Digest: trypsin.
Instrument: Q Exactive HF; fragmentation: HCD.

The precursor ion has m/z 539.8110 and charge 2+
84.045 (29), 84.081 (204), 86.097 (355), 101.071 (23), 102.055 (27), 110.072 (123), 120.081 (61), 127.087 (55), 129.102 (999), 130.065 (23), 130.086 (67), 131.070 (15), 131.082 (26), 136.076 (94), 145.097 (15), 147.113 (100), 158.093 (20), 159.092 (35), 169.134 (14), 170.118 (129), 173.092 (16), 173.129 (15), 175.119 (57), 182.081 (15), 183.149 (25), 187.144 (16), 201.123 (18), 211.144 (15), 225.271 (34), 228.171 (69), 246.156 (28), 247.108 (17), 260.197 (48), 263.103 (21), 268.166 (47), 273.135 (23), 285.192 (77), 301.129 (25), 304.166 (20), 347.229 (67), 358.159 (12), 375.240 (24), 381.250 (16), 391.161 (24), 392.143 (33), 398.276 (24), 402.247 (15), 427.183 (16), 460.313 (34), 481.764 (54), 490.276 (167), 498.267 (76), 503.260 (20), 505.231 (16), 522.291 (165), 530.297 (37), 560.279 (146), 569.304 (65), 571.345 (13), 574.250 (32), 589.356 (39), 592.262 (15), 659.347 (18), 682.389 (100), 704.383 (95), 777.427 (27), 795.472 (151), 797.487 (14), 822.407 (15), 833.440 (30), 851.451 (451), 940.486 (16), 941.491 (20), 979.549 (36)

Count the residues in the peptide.
Its length is 9 residues.

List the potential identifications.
{"VKFDELSLK": 0.99}

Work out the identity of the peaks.
E-H2O immonium 84.05; K-NH3 immonium 84.08; L/I immonium 86.10; E immonium 102.06; F immonium 120.08; y1-H2O 129.10; y1-NH3 130.09; y1 147.11; b2-NH3 211.14; b2 228.17; y2 260.20; y3 347.23; DEL internal 358.16; b3 375.24; FDE internal 392.14; y4 460.31; y8-NH3(2+) 481.76; y8(2+) 490.28; FDEL internal 505.23; y5-H2O 571.35; y5 589.36; y6 704.38; y7-H2O 833.44; y7 851.45; y8 979.55

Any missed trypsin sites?
The enzyme failed to cut after K2, giving a count of 1.

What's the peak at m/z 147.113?
m/z 147.113 represents y1, namely the last residue (K), charge 1+.

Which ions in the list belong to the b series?
b2 and b3.